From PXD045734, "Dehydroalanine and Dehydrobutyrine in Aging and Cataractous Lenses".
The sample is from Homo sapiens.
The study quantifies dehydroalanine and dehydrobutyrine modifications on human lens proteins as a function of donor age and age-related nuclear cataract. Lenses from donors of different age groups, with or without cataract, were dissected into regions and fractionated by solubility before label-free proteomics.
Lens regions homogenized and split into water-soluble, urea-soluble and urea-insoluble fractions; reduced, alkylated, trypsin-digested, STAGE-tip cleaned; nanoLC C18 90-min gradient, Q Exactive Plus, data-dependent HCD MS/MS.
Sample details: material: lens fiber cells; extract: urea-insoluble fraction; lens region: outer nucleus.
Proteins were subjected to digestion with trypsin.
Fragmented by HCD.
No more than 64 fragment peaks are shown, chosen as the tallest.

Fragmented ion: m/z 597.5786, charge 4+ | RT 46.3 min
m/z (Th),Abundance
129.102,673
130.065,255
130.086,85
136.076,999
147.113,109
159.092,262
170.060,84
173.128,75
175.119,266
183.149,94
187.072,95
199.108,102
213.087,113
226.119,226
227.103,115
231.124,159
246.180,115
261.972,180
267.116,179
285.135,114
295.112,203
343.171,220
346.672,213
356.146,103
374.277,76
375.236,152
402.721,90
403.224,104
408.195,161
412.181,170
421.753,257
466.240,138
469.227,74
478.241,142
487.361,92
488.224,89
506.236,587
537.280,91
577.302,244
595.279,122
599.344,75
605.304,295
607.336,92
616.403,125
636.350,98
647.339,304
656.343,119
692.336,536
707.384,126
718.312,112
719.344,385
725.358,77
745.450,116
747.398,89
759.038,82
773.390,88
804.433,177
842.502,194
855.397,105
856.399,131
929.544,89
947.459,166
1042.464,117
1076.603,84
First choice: DRFSVNLDVKHFSPEELKVK
Chance of being right: 99%
PTMs: none | Formula: C108H171N29O32 | Error: +8.7 ppm | Intensity explained: 39% | Protein's organism: Homo sapiens
Assignments: {"129.102": "y1-H2O", "506.236": "b4", "719.344": "b6", "647.339": "b11-H2O^2+", "605.304": "b5", "421.753": "y7^2+", "842.502": "y7", "947.459": "b8", "478.241": "a4", "616.403": "y5", "656.343": "b11^2+", "745.450": "y6", "246.180": "y2", "147.113": "y1", "356.146": "internal-PEE", "487.361": "y4", "607.336": "y10^2+", "929.544": "y8", "488.224": "b4-H2O", "773.390": "b13^2+", "130.086": "y1-NH3", "1076.603": "y9", "374.277": "y3", "469.227": "internal-PEEL"}